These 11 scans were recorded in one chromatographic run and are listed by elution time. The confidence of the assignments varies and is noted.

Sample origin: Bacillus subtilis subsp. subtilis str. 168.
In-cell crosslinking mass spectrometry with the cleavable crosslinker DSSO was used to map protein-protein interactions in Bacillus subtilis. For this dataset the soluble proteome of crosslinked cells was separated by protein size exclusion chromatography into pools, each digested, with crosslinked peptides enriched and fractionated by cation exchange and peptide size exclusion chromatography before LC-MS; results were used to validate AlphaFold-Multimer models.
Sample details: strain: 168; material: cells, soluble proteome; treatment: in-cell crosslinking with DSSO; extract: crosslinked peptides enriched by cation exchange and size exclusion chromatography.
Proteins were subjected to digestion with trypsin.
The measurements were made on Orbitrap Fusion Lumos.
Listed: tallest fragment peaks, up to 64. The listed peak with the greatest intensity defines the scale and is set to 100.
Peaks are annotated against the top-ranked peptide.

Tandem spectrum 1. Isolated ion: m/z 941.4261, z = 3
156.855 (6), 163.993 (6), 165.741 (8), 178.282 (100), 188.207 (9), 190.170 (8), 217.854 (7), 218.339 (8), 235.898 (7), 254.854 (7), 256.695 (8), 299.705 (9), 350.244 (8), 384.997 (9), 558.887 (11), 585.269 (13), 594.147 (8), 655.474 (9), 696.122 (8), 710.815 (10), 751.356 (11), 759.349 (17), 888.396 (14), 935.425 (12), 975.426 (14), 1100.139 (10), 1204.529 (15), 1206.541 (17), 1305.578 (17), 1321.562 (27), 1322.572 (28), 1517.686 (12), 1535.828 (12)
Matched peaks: 585.269: y5; 751.356: y15(2+); 759.349: b14(2+); 888.396: y8; 935.425: p-H2O(3+); 975.426: y9; 1204.529: y12; 1206.541: b11; 1305.578: y13; 1321.562: b12; 1322.572: b12 M+1; 1517.686: b14
Likeliest peptide: HFSSPYSGTIEDPVTGTASGVM[Oxidation]GAYM[Oxidation]K - highly likely

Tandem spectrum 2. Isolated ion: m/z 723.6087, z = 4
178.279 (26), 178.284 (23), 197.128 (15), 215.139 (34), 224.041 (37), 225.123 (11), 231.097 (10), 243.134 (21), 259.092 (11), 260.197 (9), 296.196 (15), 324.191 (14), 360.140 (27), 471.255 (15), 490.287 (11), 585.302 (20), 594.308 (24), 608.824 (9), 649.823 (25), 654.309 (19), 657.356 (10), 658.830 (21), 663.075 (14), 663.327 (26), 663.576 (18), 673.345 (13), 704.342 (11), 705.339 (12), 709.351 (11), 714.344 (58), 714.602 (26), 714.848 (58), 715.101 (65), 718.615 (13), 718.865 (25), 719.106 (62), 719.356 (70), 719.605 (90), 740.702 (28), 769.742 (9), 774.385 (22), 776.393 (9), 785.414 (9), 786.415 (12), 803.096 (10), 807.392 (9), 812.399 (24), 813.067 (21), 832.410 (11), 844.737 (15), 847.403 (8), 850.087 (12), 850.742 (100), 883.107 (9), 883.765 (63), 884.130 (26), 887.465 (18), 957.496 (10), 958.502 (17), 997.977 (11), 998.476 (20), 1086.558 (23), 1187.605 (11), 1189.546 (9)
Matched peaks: no assignments
Likeliest peptide: unidentified

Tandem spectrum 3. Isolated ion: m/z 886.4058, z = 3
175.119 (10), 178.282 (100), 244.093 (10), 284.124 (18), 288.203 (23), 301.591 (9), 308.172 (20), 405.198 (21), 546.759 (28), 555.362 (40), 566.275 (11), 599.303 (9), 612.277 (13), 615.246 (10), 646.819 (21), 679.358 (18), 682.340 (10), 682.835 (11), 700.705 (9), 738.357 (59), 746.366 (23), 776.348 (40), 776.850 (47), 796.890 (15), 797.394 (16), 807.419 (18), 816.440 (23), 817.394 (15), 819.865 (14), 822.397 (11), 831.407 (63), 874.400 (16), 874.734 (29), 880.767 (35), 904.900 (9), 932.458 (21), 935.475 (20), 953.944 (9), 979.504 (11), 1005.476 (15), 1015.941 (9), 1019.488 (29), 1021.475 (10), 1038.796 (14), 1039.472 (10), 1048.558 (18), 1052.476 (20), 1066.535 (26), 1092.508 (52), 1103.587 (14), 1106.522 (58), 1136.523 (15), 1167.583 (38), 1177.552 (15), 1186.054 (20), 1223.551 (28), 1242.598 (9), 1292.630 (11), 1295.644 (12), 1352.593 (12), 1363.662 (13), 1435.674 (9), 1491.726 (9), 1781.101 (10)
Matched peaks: no assignments
Likeliest peptide: unknown

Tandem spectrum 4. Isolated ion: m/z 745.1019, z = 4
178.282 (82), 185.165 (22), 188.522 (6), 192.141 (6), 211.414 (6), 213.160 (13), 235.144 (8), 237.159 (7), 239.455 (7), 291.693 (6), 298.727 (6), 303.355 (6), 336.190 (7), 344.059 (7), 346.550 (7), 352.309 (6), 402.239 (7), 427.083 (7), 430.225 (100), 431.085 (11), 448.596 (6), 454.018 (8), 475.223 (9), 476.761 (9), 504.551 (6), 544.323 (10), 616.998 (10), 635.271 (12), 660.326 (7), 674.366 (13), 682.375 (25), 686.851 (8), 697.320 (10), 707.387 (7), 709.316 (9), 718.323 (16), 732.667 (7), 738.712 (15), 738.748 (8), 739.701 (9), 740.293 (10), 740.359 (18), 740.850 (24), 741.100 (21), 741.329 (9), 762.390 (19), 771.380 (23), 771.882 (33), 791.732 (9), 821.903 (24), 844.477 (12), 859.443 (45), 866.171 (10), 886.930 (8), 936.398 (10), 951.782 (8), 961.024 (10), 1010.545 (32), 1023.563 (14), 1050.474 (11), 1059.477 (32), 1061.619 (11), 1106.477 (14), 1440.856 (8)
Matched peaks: no assignments
Likeliest peptide: unidentified

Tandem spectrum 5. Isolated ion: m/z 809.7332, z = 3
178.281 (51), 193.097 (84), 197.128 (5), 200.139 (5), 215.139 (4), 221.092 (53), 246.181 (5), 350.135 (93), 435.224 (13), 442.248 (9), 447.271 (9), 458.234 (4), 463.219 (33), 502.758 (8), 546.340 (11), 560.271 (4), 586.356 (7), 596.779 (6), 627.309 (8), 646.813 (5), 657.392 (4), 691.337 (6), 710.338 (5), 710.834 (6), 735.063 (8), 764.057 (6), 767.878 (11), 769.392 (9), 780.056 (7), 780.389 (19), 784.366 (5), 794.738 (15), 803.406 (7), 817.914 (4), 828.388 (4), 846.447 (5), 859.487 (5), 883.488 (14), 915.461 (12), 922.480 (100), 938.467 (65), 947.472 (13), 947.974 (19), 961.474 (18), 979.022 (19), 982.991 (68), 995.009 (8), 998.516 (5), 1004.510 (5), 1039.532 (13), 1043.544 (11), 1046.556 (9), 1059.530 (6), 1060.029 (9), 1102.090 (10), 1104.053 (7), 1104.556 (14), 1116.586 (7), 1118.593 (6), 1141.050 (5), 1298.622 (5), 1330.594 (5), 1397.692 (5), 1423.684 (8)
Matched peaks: no assignments
Likeliest peptide: unassigned

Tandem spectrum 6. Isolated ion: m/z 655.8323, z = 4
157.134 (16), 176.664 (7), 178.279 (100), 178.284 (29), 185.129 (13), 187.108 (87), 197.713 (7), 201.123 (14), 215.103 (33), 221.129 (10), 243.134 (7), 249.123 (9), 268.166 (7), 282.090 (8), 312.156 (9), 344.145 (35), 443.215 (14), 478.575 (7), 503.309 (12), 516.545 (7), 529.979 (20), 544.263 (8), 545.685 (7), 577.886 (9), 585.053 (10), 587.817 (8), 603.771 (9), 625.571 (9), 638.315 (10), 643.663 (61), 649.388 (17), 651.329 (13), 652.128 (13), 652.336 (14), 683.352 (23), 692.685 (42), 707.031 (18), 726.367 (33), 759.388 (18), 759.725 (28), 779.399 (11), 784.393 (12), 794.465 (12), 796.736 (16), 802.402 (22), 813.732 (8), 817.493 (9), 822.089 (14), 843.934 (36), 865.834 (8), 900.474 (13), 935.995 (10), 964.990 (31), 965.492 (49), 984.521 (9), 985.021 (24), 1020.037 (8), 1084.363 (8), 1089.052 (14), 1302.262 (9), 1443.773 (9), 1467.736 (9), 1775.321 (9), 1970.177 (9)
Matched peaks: no assignments
Likeliest peptide: no confident match

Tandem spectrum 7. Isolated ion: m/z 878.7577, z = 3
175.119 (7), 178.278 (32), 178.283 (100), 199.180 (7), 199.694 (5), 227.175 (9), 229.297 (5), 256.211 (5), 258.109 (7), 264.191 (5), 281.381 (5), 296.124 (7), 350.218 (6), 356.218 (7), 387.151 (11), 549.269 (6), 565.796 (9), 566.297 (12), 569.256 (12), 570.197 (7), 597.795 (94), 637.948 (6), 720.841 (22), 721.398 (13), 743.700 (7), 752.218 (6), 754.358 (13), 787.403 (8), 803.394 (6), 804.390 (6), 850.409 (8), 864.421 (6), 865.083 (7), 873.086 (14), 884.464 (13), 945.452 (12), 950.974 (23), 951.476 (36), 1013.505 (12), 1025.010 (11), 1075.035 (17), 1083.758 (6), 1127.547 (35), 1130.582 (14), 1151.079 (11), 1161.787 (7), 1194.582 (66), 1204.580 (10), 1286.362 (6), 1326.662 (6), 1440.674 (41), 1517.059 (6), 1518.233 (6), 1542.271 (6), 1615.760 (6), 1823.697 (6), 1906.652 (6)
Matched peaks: 175.119: y1; 199.180: internal LL-CO; 227.175: internal LL; 350.218: b3; 549.269: y8(2+); 565.796: y9-CH4SO(2+); 566.297: y9-CH4SO(2+) M+1; 597.795: y9(2+); 720.841: b13(2+); 721.398: b7; 754.358: y12(2+); 873.086: p-NH3(3+); 884.464: b8; 1013.505: b9; 1127.547: b10; 1130.582: y9-CH4SO; 1194.582: y9; 1440.674: b13
Likeliest peptide: VHITAQAYENPSEPPM[+15.9949]FC[+71.0371]MLLR - about even; else VHITAQAYENPSEPPMFC[+71.0371]M[+15.9949]LLR - less likely
These differ only in where the modification sits.

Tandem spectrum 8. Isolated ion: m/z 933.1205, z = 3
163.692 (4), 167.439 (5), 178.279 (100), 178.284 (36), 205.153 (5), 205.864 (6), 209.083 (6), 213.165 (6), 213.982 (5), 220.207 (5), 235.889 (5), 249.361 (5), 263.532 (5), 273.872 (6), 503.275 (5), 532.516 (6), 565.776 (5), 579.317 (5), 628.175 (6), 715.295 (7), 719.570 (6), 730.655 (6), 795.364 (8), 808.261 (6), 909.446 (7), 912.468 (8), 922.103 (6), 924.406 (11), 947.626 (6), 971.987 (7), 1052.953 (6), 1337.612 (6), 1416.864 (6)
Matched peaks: no assignments
Likeliest peptide: not identified

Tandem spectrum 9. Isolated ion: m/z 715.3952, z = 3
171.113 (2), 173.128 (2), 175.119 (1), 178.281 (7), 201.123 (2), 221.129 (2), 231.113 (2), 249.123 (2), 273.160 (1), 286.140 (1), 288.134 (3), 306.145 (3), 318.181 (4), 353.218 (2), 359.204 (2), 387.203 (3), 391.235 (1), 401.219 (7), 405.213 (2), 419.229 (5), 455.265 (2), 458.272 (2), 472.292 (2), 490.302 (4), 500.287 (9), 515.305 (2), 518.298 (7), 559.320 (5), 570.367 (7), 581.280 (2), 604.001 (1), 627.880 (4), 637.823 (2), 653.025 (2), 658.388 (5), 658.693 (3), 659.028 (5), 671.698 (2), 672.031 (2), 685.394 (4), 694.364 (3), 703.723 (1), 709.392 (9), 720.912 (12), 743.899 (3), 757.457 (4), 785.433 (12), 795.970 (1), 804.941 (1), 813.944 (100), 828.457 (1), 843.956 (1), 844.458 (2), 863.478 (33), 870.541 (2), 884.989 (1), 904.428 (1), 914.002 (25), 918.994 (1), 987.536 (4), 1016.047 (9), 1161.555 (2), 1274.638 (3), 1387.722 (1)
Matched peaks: 171.113: b2; 173.128: internal TV-CO; 175.119: y1; 201.123: internal TV; 221.129: internal FT-CO; 231.113: internal FT-H2O; 249.123: internal FT; 286.140: internal VGE; 288.134: internal GFT-H2O; 306.145: internal GFT; 318.181: b3; 391.235: a4; 401.219: b4-H2O; 405.213: internal GFTV; 419.229: b4; 490.302: a5; 500.287: b5-H2O; 515.305: y4; 518.298: b5; 570.367: y10(2+); 627.880: y11(2+); 658.693: y18(3+); 659.028: y18(3+) M+1; 685.394: y12(2+); 709.392: p-H2O(3+); 720.912: y13(2+); 785.433: y14(2+); 804.941: y15-H2O(2+); 813.944: y15(2+); 863.478: y16(2+); 914.002: y17(2+); 987.536: y18(2+); 1016.047: y19(2+)
Likeliest peptide: LGFTVGEADDLLVVTVPSRR - almost certain

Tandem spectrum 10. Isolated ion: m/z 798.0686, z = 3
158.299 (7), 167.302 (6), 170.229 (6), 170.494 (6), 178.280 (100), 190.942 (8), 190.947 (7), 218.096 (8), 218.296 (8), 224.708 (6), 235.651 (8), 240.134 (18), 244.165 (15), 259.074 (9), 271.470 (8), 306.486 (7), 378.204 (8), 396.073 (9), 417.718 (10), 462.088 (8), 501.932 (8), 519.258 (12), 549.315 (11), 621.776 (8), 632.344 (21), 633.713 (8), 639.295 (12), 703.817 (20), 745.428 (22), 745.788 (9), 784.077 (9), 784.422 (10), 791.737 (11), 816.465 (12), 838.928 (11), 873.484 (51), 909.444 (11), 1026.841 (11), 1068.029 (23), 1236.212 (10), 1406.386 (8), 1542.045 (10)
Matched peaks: 240.134: b2-H2O; 244.165: y2; 519.258: y4; 632.344: y5; 639.295: b11(2+); 703.817: b12(2+); 745.428: y6; 816.465: y7; 873.484: y8; 1068.029: y19(2+)
Likeliest peptide: EKPSEFNQGLM[+15.9949]ELGALIC[+71.0371]TPK - highly likely

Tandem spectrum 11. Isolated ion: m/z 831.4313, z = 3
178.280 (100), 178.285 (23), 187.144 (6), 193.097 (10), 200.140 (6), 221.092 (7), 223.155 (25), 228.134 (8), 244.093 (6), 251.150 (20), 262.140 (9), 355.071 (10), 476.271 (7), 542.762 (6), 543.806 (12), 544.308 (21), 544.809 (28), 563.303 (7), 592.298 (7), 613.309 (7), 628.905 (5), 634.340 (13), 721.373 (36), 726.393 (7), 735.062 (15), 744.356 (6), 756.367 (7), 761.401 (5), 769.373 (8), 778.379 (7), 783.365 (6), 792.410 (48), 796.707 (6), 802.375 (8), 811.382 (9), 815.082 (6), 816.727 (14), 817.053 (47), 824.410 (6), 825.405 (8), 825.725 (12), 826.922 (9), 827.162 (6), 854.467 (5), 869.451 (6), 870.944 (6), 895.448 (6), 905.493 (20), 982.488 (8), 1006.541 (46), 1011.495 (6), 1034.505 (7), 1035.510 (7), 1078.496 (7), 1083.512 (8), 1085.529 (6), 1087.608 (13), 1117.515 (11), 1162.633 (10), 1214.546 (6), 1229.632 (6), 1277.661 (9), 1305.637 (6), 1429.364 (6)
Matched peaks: no assignments
Likeliest peptide: none found